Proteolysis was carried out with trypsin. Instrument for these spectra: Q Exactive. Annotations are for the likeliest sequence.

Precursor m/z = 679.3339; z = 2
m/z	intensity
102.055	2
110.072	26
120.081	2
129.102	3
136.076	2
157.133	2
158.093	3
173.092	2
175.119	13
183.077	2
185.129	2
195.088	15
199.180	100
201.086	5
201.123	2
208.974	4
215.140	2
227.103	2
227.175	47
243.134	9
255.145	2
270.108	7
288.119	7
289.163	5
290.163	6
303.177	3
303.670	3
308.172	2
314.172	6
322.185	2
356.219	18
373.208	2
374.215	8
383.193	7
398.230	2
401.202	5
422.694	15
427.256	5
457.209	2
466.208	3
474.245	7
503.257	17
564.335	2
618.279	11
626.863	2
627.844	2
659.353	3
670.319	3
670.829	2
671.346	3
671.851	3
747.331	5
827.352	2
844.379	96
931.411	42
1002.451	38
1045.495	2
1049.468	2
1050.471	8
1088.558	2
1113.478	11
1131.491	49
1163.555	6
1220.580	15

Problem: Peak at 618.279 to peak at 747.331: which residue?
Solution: The gap comes to 129.052. The residue that fits is glutamate (E), residue mass 129.043.

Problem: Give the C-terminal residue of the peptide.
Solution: Arginine (R)

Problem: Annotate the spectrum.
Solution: 175.12 -> y1, 303.18 -> y3, 374.22 -> y4, 503.26 -> y5, 618.28 -> y6, 747.33 -> y7, 844.38 -> y8, 422.69 -> y8^2, 931.41 -> y9, 466.21 -> y9^2, 1002.45 -> y10, 1131.49 -> y11, 227.18 -> b2, 356.22 -> b3, 427.26 -> b4, 158.09 -> y1-NH3, 827.35 -> y8-NH3, 457.21 -> y9-H2O^2, 1113.48 -> y11-H2O, 199.18 -> a2, 173.09 -> internal EA-CO, 183.08 -> internal EA-H2O, 201.09 -> internal EA, 215.14 -> internal IE-CO, 227.10 -> internal PE, 243.13 -> internal IE, 270.11 -> internal EAS-H2O, 288.12 -> internal EAS, 314.17 -> internal IEA, 401.20 -> internal IEAS, 102.06 -> Imm-E

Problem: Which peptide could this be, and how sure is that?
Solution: LIEASPEDEAGAR (99%)

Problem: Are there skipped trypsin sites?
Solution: It has none.

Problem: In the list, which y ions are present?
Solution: y1, y3, y4, y5, y6, y7, y8, y9, y10 and y11.

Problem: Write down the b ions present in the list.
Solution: b2, b3 and b4.

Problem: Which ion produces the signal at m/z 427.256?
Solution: The ion b4 accounts for m/z 427.256: the first 4 residues (LIEA), charge 1+.